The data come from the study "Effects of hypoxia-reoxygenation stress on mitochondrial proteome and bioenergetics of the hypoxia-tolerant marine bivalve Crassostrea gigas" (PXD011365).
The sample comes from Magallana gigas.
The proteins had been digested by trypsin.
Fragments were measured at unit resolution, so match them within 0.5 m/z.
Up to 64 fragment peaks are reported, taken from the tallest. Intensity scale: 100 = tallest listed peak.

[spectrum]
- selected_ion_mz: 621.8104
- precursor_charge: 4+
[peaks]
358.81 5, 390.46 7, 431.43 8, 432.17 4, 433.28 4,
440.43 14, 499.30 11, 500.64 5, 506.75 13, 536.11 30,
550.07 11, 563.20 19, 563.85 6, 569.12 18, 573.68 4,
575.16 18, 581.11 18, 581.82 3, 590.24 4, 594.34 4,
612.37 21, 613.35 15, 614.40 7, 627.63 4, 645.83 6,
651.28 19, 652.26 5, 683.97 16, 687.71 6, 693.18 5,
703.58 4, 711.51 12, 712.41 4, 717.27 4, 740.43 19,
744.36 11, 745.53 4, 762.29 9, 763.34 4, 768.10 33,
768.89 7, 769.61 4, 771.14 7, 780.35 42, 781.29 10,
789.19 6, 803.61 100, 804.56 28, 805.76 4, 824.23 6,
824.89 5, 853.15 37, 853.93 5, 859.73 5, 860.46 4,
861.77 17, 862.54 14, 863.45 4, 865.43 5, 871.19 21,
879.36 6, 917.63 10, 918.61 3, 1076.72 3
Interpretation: IRDDLMPLC[+57.0215]HVALAVETC[+57.0215]GWK (99%)
Residues the ladder does not order: I1-M6, P7-A12, T17-K21
Peak labels:
- y5, 651.28
- y6 +E, 780.35
- y7 +V, 879.36
- y7^2, 440.43
- y15^2, 871.19
- y15^3, 581.11
- b6, 744.36
- b12^2, 711.51
- b13^2 +L, 768.10
- b14^2 +A, 803.61
- b14^3, 536.11
- b15^2 +V, 853.15
- b15^3, 569.12
- b16^2 +E, 917.63
- b16^3, 612.37
- y6-H2O, 762.29
- y5 isotope, 652.26
- b6 isotope, 745.53
- y6 isotope, 781.29